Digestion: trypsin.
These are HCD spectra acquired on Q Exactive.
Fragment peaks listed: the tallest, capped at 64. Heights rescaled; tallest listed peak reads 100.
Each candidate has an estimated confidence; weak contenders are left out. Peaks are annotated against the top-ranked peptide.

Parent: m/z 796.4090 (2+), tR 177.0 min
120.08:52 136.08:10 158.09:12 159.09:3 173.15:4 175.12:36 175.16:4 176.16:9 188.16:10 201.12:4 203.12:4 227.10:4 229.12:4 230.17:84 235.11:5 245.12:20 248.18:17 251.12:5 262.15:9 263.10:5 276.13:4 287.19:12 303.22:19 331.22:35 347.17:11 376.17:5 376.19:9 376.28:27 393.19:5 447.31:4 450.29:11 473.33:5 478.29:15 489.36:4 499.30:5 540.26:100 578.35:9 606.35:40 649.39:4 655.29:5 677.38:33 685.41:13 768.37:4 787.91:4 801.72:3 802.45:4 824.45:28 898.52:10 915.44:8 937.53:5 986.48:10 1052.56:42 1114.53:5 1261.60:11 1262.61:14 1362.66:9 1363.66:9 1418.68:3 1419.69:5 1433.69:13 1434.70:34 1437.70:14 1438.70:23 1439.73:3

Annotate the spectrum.
ion	m/z
y4	540.26
cleaved tag	230.17
imm F	120.08
b7	1052.56
b3	606.35
y1	175.12
b1	331.22
b4	677.38
b5	824.45
y2-NH3	245.12
a1	303.22
b2	478.29
y10 iso1	1262.61
y1-NH3	158.09
a2	450.29
y10	1261.60
int(FQA)	347.17
y8	986.48
int(FID)	376.19
a3	578.35
y2	262.15
y7	915.44
int(DF)	263.10
y9	1114.53
y5	655.29
y3	393.19
y3-NH3	376.17
b6	937.53
int(DF-CO)	235.11
a4	649.39
int(ID-CO)	201.12
y6	768.37
int(ID)	229.12
int(FQ)	276.13

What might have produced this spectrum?
(+229.16)-TFQAFIDFMSR - 99%

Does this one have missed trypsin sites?
None present.

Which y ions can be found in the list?
y1, y2, y3, y4, y5, y6, y7, y8, y9 and y10.